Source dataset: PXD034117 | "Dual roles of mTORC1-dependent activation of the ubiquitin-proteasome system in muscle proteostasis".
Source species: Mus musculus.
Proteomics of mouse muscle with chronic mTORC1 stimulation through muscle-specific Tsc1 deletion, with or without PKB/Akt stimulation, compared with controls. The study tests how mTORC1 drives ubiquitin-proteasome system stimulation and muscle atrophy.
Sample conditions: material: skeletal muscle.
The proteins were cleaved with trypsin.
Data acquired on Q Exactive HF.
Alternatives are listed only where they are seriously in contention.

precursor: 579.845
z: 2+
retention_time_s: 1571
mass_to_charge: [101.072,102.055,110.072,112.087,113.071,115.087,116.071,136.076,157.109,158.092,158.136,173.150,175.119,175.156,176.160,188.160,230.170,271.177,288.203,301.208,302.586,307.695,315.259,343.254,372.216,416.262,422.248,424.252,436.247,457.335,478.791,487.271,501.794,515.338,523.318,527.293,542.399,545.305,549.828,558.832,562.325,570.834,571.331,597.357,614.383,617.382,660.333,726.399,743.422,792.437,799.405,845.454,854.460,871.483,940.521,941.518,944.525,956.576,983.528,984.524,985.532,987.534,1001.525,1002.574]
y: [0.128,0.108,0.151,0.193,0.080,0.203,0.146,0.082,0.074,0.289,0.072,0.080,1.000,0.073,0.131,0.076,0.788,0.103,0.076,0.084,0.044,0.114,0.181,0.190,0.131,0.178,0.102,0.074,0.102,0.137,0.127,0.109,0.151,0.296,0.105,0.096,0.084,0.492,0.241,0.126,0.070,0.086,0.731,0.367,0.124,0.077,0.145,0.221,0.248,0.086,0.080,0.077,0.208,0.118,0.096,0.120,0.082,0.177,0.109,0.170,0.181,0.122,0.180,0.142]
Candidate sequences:
* (tmt)-LRDEQLR, probability 99%
Chemical formula: C46[13C]4H88N15[15N]O15
Calculated monoisotopic mass: 1157.6720 Da
Matched intensity: 59%
From protein: Threonine--tRNA ligase 2, cytoplasmic (Tars3, Q8BLY2)
Position in protein: 32-38
Matched peaks: 175.119 -> y1 +R; 288.203 -> y2 +L; 416.262 -> y3 +Q; 545.305 -> y4 +E; 660.333 -> y5 +D; 343.254 -> b1 +(tmt)-L; 614.383 -> b3 +RD; 743.422 -> b4 +E; 372.216 -> b4^2; 871.483 -> b5 +Q; 436.247 -> b5^2; 157.109 -> y1-18; 158.092 -> y1-17; 271.177 -> y2-17; 527.293 -> y4-18; 799.405 -> y6-17; 597.357 -> b3-17; 726.399 -> b4-17; 854.460 -> b5-17; 315.259 -> a1; 570.834 -> parent-18^2; 571.331 -> parent-17^2; 101.072 -> Q immonium; 102.055 -> E immonium; 112.087 -> R-17 immonium; 230.170 -> intact tag